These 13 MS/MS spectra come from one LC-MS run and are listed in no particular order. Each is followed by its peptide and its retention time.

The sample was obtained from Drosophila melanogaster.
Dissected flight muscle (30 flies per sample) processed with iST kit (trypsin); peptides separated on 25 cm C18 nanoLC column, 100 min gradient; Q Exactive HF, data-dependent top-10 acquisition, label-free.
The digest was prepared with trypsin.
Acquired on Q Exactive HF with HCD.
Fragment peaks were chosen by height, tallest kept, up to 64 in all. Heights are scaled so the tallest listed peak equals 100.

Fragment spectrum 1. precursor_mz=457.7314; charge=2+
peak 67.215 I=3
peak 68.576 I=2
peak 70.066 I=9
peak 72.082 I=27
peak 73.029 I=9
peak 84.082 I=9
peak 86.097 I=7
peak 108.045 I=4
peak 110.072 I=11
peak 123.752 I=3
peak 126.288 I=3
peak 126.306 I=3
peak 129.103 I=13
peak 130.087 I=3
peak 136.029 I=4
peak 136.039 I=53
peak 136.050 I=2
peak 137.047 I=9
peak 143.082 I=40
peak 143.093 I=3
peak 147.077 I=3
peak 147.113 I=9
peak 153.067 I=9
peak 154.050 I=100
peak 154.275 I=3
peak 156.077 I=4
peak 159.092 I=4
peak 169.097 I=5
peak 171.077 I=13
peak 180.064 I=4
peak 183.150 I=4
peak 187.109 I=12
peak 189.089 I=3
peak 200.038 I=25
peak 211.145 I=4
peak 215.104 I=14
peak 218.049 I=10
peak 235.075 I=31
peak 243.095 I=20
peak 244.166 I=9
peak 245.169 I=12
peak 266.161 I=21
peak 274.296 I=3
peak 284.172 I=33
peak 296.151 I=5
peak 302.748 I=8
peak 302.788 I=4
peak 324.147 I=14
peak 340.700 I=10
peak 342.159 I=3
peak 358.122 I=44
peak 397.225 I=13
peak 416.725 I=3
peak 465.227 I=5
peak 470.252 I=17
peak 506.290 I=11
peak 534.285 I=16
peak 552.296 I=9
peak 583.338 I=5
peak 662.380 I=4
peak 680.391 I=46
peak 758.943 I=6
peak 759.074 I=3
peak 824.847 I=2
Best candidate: SM[Oxidation]PLWHK, 0.99
Peak labels:
70.066: imm(P)
84.082: imm(K-NH3)
86.097: imm(L/I)
110.072: imm(H)
129.103: y1-H2O
130.087: y1-NH3
147.113: y1
159.092: imm(W)
171.077: b2-CH4SO
235.075: b2
266.161: y2-H2O
284.172: y2
340.700: y5²⁺
397.225: int. PLW
470.252: y3
534.285: int. PLWH
583.338: y4
680.391: y5
Eluted at 29.4 min

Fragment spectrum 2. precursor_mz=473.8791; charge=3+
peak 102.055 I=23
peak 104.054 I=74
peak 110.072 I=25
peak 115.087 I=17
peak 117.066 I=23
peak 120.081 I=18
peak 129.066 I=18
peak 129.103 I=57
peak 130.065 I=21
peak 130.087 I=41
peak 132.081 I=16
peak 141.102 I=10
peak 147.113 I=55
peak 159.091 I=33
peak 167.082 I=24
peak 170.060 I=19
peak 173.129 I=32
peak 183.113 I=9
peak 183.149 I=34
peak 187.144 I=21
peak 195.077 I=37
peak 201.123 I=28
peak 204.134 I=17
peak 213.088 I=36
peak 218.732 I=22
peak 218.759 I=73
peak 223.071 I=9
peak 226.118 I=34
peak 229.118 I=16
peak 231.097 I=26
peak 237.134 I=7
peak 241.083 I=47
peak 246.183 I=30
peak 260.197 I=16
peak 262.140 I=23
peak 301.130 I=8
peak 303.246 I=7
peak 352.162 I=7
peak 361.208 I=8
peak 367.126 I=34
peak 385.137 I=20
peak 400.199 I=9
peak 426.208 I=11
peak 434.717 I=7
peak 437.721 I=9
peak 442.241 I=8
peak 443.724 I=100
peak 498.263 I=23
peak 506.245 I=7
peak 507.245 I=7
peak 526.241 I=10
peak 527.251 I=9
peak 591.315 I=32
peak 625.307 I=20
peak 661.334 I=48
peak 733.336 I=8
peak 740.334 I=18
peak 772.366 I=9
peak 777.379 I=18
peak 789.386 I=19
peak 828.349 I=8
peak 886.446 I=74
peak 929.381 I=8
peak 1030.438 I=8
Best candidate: EEGSMPQYHVDK, 0.99
Peak labels:
102.055: a1
104.054: imm(M)
110.072: imm(H)
129.103: y1-H2O
130.087: y1-NH3
147.113: y1
226.118: int. PQ
231.097: a2
237.134: int. HV
241.083: b2-H2O
262.140: y2
301.130: int. YH
352.162: int. HVD
361.208: y3
385.137: b4-H2O
400.199: int. YHV
434.717: y7-H2O²⁺
443.724: y7²⁺
498.263: y4
526.241: int. PQYH
625.307: int. PQYHV
661.334: y5
740.334: int. PQYHVD
772.366: y6-NH3
789.386: y6
886.446: y7
Eluted at 36.0 min

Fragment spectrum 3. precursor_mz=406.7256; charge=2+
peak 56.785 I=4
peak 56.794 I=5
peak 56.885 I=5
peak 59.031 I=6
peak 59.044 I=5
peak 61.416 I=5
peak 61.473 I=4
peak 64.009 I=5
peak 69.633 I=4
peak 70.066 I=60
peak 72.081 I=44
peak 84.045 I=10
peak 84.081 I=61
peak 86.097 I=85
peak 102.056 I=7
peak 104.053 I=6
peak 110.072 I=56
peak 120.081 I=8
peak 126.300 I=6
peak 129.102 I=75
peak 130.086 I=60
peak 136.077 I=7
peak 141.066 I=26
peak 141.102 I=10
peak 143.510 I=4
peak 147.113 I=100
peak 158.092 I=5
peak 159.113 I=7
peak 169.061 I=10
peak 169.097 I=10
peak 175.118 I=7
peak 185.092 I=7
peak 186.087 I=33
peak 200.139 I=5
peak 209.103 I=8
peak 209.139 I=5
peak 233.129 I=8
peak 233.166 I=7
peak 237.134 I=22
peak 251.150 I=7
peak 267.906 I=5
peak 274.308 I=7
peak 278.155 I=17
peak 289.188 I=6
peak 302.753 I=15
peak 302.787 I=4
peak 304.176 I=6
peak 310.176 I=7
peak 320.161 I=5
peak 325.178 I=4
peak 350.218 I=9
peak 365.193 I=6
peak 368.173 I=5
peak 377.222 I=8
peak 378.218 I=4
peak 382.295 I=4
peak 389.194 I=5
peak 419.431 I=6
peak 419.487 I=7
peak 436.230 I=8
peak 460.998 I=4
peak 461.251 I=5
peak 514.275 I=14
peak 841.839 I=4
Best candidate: ANIHVMK, 0.98
Peak labels:
72.081: imm(V)
84.081: imm(K-NH3)
86.097: imm(L/I)
104.053: imm(M)
110.072: imm(H)
129.102: y1-H2O
130.086: y1-NH3
147.113: y1
158.092: a2
169.061: b2-NH3
186.087: b2
209.139: int. HV-CO
237.134: int. HV
251.150: int. IH
278.155: y2
350.218: int. IHV
365.193: int. NIH
368.173: int. HVM
377.222: y3
436.230: b4
Eluted at 23.5 min

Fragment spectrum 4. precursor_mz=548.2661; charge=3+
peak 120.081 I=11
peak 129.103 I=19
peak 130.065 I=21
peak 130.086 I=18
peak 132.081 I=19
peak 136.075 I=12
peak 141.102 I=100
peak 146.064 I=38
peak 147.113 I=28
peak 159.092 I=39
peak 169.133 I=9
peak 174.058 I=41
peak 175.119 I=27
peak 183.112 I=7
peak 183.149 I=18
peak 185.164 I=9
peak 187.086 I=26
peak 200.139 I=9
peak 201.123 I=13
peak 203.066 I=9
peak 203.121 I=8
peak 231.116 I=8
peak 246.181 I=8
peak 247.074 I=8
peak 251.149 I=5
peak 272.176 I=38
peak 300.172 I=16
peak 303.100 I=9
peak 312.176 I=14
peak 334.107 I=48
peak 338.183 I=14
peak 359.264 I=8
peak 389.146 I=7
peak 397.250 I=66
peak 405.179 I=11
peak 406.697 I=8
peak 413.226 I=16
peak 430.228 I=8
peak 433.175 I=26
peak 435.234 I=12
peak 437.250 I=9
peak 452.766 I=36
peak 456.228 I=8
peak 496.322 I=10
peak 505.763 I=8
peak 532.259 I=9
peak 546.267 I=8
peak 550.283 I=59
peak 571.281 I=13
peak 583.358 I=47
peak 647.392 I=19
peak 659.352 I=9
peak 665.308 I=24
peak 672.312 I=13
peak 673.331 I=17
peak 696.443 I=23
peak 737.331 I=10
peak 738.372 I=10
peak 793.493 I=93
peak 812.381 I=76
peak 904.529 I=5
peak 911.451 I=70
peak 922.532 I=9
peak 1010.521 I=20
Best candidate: LWSDMVVFDHTHR, 0.99
Peak labels:
120.081: imm(F)
159.092: imm(W)
175.119: y1
272.176: a2
300.172: b2
312.176: y2
334.107: int. SDM
389.146: int. WSD
406.697: y6²⁺
413.226: y3
433.175: int. SDMV
456.228: y7²⁺
505.763: y8²⁺
550.283: y4
571.281: y9²⁺
665.308: y5
672.312: y11²⁺
812.381: y6
911.451: y7
1010.521: y8
Eluted at 54.2 min

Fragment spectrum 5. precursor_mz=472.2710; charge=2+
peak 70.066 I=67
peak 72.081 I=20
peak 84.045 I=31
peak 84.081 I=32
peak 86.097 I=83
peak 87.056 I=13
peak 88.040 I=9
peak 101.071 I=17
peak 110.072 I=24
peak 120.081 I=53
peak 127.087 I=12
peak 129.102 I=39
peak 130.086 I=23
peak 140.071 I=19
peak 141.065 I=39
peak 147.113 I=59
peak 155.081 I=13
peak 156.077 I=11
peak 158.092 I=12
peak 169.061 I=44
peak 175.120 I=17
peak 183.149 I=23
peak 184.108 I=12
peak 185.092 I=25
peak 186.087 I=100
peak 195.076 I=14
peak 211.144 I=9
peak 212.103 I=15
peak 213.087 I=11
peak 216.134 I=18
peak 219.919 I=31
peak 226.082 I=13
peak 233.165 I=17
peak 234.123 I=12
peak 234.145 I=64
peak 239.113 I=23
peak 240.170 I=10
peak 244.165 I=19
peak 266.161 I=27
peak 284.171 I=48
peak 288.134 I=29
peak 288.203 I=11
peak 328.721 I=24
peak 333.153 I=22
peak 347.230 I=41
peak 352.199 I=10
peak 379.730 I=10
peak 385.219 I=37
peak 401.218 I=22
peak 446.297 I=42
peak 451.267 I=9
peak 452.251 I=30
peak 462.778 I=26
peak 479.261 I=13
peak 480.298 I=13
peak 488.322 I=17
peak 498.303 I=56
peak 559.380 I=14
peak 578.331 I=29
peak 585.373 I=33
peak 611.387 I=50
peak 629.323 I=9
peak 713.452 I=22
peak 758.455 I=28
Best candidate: ANFLLTHK, 0.99
Peak labels:
84.081: imm(K-NH3)
86.097: imm(L/I)
87.056: imm(N)
110.072: imm(H)
120.081: imm(F)
129.102: y1-H2O
130.086: y1-NH3
147.113: y1
158.092: a2
169.061: b2-NH3
186.087: b2
266.161: y2-H2O
284.171: y2
333.153: b3
352.199: int. LTH
379.730: y6²⁺
385.219: y3
480.298: y4-H2O
498.303: y4
611.387: y5
758.455: y6
Looks chimeric with: QTGPIVISK/2 at m/z 471.78, with y2 234.145, y3 347.230, y4 446.297, y5 559.380, y7 713.452
Eluted at 37.0 min

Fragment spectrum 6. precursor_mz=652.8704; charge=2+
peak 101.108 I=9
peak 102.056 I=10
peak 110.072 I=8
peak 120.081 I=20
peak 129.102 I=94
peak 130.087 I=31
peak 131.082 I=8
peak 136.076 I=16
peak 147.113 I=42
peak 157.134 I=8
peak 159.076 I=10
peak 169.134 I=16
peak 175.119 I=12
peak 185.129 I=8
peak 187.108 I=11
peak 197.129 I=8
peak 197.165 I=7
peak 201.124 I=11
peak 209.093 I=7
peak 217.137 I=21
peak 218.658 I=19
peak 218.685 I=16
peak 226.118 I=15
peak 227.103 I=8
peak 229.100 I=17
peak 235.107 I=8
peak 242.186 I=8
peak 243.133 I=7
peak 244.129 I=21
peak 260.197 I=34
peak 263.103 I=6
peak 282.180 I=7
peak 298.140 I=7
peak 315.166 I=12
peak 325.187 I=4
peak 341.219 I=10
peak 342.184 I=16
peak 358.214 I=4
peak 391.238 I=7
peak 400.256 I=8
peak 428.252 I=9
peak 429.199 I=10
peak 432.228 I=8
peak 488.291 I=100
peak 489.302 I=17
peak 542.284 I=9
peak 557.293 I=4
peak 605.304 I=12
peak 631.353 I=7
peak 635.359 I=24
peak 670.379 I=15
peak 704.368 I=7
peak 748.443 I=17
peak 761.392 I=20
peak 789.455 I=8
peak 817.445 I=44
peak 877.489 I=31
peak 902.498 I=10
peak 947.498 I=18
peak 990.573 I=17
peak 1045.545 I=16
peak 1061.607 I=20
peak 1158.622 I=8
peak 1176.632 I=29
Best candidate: KDALELFPMLK, 0.99
Peak labels:
101.108: a1
102.056: imm(E)
120.081: imm(F)
129.102: y1-H2O
130.087: y1-NH3
147.113: y1
157.134: int. AL-CO
185.129: int. AL
226.118: b2-H2O
227.103: b2-NH3
229.100: int. PM
242.186: y2-H2O
243.133: int. LE
244.129: b2
260.197: y2
298.140: b3-NH3
315.166: b3
342.184: int. PML
358.214: int. LFP
391.238: y3
400.256: a4
428.252: b4
429.199: int. DALE
488.291: y4
557.293: b5
635.359: y5
670.379: b6
748.443: y6
789.455: a7
817.445: b7
877.489: y7
990.573: y8
1045.545: b9
1061.607: y9
1158.622: b10
1176.632: y10
Eluted at 63.7 min

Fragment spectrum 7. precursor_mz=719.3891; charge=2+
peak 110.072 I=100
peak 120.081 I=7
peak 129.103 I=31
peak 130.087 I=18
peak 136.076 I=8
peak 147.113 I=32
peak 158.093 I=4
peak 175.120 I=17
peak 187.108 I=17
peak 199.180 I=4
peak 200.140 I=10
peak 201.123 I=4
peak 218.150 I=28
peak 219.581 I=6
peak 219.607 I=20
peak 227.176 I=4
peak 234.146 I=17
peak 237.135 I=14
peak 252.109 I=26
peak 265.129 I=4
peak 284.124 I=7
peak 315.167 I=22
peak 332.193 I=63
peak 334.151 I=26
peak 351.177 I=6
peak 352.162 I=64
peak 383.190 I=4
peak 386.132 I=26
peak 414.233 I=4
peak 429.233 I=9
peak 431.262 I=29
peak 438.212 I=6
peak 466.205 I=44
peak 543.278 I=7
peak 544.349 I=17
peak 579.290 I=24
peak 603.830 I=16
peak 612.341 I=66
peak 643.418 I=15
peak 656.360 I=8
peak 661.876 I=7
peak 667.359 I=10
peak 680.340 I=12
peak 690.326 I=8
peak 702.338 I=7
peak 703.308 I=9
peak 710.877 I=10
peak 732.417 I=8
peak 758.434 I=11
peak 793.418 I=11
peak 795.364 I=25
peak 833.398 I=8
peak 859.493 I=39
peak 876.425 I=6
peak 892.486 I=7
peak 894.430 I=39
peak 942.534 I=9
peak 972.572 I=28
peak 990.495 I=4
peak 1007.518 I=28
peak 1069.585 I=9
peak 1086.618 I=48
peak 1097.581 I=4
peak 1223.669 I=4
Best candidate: DVHNLTDVLVNAK, 0.99
Peak labels:
110.072: imm(H)
129.103: y1-H2O
130.087: y1-NH3
147.113: y1
187.108: a2
200.140: y2-H2O
201.123: y2-NH3
218.150: y2
237.135: int. VH
252.109: int. HN
315.167: y3-NH3
332.193: y3
334.151: b3-H2O
351.177: int. VHN
352.162: b3
414.233: y4-NH3
429.233: int. LTDV
431.262: y4
438.212: a4
466.205: b4
544.349: y5
579.290: b5
603.830: y11-NH3²⁺
612.341: y11²⁺
643.418: y6
661.876: y12²⁺
680.340: b6
710.877: precursor-NH3²⁺
758.434: y7
795.364: b7
859.493: y8
876.425: b8-H2O
894.430: b8
972.572: y9
990.495: b9-NH3
1007.518: b9
1069.585: y10-NH3
1086.618: y10
1223.669: y11
Eluted at 54.3 min

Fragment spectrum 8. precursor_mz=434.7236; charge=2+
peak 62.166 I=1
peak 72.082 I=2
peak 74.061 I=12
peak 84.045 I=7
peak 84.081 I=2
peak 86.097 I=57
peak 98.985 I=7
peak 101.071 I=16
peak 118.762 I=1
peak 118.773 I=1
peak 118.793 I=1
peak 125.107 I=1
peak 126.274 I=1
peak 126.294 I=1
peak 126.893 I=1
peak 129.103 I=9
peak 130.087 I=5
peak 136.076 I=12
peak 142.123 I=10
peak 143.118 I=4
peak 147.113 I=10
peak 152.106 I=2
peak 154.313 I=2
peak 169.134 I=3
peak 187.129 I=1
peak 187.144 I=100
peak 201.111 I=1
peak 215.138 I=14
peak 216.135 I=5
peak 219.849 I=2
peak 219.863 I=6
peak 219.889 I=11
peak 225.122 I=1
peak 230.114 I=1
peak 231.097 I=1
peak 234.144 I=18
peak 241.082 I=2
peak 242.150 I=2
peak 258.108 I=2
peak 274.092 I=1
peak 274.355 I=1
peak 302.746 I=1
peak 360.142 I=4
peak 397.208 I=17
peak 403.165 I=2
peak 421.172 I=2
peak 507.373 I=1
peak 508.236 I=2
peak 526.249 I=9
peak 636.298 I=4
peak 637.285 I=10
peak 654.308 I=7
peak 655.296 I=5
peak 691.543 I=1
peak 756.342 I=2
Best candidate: TLQEYSK, 0.99
Peak labels:
74.061: a1
84.045: imm(E-H2O)
84.081: imm(K-NH3)
86.097: imm(L/I)
101.071: imm(Q)
129.103: y1-H2O
130.087: y1-NH3
136.076: imm(Y)
147.113: y1
187.144: a2
215.138: b2
216.135: y2-H2O
230.114: int. QE-CO
234.144: y2
242.150: int. LQ
258.108: int. QE
397.208: y3
421.172: int. QEY
508.236: y4-H2O
526.249: y4
636.298: y5-H2O
637.285: y5-NH3
654.308: y5
Eluted at 25.8 min

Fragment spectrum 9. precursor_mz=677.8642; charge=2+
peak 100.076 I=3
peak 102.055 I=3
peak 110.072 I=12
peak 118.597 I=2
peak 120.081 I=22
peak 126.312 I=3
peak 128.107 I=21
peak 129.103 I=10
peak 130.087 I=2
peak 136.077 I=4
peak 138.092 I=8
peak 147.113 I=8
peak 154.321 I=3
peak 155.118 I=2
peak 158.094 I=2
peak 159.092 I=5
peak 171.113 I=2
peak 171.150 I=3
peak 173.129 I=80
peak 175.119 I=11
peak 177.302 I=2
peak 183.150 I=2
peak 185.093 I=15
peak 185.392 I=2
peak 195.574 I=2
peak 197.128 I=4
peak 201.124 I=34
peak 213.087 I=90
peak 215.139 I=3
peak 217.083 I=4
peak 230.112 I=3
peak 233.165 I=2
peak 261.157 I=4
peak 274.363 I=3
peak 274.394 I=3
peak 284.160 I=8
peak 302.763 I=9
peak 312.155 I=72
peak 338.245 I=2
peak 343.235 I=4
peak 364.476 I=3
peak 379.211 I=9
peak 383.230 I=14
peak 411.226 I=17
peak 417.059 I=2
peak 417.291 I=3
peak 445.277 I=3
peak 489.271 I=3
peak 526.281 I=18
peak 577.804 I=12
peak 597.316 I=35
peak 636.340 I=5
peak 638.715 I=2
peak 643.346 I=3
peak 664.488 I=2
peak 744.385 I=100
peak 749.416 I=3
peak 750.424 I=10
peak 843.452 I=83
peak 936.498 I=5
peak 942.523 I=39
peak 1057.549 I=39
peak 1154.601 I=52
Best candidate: VTPDVVFAFGFR, 0.99
Peak labels:
120.081: imm(F)
158.094: y1-NH3
173.129: a2
175.119: y1
185.093: int. PD-CO
201.124: b2
213.087: int. PD
312.155: int. PDV
379.211: y3
411.226: int. PDVV
526.281: y4
577.804: y10²⁺
597.316: y5
744.385: y6
843.452: y7
942.523: y8
1057.549: y9
1154.601: y10
Eluted at 72.3 min

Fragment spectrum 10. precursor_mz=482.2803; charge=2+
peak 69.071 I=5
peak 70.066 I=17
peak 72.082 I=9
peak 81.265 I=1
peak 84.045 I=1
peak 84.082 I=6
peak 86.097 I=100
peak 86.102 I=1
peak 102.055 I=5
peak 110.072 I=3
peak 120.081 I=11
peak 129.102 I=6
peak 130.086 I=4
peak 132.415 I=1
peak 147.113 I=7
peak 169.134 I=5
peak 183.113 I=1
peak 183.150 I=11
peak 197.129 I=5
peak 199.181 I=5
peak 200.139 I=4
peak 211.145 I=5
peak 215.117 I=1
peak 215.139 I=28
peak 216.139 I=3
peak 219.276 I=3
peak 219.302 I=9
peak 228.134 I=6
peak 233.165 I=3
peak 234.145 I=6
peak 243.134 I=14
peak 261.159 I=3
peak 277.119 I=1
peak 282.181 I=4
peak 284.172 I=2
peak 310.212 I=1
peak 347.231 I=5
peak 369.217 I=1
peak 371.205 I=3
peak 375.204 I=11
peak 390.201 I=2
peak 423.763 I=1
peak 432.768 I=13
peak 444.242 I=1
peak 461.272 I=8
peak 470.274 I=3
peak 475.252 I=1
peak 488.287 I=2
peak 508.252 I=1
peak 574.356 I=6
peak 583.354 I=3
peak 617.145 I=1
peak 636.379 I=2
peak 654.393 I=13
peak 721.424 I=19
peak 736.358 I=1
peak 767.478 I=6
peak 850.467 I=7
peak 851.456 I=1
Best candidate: IEFLNLSK, 0.99
Peak labels:
84.045: imm(E-H2O)
84.082: imm(K-NH3)
86.097: imm(L/I)
102.055: imm(E)
120.081: imm(F)
129.102: y1-H2O
130.086: y1-NH3
147.113: y1
200.139: int. LN-CO
215.139: a2
228.134: int. LN
233.165: int. FL-CO
234.145: y2
243.134: b2
261.159: int. FL
277.119: int. EF
347.231: y3
375.204: int. FLN
390.201: b3
444.242: y4-NH3
461.272: y4
488.287: int. FLNL
574.356: y5
721.424: y6
850.467: y7
Eluted at 55.0 min

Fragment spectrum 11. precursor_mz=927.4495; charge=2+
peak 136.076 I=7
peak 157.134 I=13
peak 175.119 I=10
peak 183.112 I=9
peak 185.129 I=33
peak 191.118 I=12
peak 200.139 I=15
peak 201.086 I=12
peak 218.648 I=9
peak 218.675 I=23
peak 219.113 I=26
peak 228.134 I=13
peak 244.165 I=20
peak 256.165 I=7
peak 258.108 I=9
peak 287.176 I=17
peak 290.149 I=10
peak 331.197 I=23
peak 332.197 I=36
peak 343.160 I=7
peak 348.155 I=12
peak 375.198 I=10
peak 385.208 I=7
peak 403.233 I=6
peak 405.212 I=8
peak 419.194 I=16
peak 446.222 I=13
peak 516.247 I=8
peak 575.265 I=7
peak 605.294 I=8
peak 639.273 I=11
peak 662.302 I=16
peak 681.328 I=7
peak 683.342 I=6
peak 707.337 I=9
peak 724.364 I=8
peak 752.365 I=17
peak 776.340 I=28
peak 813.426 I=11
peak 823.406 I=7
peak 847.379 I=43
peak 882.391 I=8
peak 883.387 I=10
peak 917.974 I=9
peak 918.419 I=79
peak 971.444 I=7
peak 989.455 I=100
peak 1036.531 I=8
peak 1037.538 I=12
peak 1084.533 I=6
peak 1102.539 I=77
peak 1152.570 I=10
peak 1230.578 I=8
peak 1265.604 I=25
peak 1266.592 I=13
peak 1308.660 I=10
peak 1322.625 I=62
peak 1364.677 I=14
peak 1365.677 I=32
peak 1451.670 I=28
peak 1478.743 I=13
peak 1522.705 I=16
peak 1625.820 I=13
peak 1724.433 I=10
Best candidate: IAFAEGYLAAANSEDSPK, 0.99
Peak labels:
136.076: imm(Y)
157.134: a2
185.129: b2
191.118: int. AF-CO
201.086: int. AE
219.113: int. AF
244.165: y2
256.165: int. LAA
258.108: int. AEG
290.149: int. AFA
331.197: y3
332.197: b3
348.155: int. FAE
403.233: b4
405.212: int. GYLA
419.194: int. AFAE
446.222: y4
575.265: y5
662.302: y6
724.364: a7
752.365: b7
776.340: y7
847.379: y8
918.419: y9
971.444: y10-H2O
989.455: y10
1084.533: y11-H2O
1102.539: y11
1265.604: y12
1322.625: y13
1451.670: y14
1522.705: y15
Eluted at 57.3 min

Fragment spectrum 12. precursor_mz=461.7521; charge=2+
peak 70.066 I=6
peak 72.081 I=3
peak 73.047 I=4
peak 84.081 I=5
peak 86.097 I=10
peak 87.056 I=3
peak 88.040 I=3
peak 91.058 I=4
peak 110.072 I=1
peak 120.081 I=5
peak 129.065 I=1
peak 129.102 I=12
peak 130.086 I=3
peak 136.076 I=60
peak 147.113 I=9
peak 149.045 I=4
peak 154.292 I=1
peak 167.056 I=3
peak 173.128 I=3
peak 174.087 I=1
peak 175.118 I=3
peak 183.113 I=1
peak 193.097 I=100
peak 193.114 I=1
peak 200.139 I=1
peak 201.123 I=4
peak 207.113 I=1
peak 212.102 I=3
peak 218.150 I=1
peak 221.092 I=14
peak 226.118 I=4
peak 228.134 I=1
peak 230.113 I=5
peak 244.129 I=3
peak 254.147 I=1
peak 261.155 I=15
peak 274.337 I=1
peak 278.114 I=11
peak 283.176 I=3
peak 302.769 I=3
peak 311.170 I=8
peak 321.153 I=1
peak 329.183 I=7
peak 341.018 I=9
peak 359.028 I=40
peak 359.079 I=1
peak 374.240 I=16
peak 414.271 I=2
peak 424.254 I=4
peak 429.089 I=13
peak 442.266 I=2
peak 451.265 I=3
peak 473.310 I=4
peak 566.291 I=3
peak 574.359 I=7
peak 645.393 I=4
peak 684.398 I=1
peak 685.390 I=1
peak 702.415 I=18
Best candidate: GYGATVLNK, 0.99
Peak labels:
72.081: imm(V)
84.081: imm(K-NH3)
86.097: imm(L/I)
87.056: imm(N)
129.065: int. GA
129.102: y1-H2O
130.086: y1-NH3
136.076: imm(Y)
147.113: y1
173.128: int. TV-CO
183.113: int. TV-H2O
193.097: a2
200.139: int. LN-CO
201.123: int. TV
212.102: int. GAT-H2O
221.092: b2
228.134: int. LN
230.113: int. GAT
244.129: y2-NH3
261.155: y2
278.114: b3
329.183: int. GATV
374.240: y3
473.310: y4
574.359: y5
645.393: y6
684.398: y7-H2O
685.390: y7-NH3
702.415: y7
Eluted at 36.6 min

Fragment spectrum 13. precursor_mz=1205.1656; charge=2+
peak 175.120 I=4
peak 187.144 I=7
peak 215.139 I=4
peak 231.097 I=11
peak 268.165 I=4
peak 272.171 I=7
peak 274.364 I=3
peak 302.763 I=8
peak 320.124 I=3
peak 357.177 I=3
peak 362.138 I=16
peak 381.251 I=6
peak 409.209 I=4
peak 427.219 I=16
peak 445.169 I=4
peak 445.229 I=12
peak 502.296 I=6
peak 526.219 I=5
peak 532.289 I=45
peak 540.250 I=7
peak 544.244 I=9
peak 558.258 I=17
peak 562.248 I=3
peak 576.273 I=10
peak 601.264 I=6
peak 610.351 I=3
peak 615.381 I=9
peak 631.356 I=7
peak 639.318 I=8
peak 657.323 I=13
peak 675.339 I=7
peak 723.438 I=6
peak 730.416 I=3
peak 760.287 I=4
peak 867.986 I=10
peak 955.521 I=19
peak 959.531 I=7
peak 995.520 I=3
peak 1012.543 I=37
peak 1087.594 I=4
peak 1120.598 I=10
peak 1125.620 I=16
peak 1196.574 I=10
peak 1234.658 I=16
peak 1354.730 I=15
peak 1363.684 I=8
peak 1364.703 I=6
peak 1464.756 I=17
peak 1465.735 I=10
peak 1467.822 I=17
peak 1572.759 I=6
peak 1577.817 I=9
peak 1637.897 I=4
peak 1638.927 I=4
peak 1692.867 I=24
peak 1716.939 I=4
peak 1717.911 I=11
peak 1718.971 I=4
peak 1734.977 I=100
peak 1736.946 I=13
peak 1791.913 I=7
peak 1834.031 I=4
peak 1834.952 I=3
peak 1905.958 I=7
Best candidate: TITEMVPGILTQLGPQDINQLK, 0.90
Peak labels:
187.144: a2
215.139: b2
231.097: int. TE
268.165: int. PGI
357.177: int. QDI
362.138: int. TEM
381.251: int. PGIL
427.219: b4-H2O
445.229: b4
502.296: y4
558.258: b5-H2O
576.273: b5
615.381: y5
657.323: b6-H2O
675.339: b6
730.416: y6
867.986: y16²⁺
955.521: y8
995.520: y9-NH3
1012.543: y9
1125.620: y10
1354.730: y12
1467.822: y13
1637.897: y15
1716.939: y16-H2O
1734.977: y16
1834.031: y17
Looks chimeric with: FDGALNVDLTEFQTNLVPYPR/2 at m/z 1205.11, with y1 175.120, y2 272.171, b3 320.124, y4 532.289, y5 631.356, y8 959.531, y9 1087.594, y10 1234.658, y12 1464.756, y14 1692.867, y16 1905.958
Eluted at 78.1 min